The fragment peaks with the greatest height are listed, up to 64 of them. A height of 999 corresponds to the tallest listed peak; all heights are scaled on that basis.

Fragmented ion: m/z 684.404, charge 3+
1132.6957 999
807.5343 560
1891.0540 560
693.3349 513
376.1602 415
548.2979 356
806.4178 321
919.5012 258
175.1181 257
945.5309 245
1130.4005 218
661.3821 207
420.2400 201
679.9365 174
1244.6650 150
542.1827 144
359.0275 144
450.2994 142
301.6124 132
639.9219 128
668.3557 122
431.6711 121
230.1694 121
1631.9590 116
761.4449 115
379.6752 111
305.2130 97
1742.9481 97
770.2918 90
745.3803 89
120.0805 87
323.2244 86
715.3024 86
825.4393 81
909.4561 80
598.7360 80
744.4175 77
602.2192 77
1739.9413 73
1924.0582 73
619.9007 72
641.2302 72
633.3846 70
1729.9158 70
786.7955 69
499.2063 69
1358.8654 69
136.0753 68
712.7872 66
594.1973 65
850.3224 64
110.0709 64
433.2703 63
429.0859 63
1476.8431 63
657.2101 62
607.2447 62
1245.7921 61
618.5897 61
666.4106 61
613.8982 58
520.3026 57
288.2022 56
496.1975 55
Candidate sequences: {"(tmtpro)-DSADLLPLDSLK(tmtpro)R": 0.99}
Modifications: a TMTpro tag on the N-terminus and a TMTpro tag on K12 | Bond coverage: 6 of 12 | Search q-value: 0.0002 | Observed mass: 2050.190 Da
Peak assignments: y1+ 175.1181, y4+ 807.5343, y7+ 1132.6957, y9+ 1358.8654, y9++ 679.9365, y12+ 1631.9590, b1+ 420.2400, b4+ 693.3349, b5+ 806.4178, b6+ 919.5012, b9+ 1244.6650, whole tag 305.2130

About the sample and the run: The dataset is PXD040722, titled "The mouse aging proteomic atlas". Sample organism: Mus musculus. The sample: strain: C57BL/6J; genotype: wild type; mixed in run: ages 6, 15, 24 and 30 months. Digested with trypsin. For these measurements the instrument was Orbitrap Fusion Lumos.